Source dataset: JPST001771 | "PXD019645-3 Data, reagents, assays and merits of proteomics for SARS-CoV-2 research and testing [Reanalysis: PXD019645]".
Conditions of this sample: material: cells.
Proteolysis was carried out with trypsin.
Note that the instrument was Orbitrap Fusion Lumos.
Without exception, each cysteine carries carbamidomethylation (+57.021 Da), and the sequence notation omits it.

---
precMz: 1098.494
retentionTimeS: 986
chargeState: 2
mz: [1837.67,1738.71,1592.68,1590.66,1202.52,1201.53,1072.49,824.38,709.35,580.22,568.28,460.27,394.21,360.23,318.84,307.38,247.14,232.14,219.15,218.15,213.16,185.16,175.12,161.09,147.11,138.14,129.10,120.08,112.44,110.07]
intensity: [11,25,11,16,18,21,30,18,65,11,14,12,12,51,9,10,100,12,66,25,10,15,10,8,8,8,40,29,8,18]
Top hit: FVLVFNCDETFDFQAMGR
Chance of being right: 0.90
Molecular formula: C99H142N24O29S2
Theoretical neutral mass: 2194.9816 Da
Explained intensity: 62%
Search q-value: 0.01
Annotated peaks: {"immonium F": 120.08, "y1": 175.12, "int(VL-CO)": 185.16, "int(VL)": 213.16, "a2": 219.15, "y2": 232.14, "b2": 247.14, "b3": 360.23, "y6": 709.35, "y7": 824.38, "y9": 1072.49, "y10": 1201.53}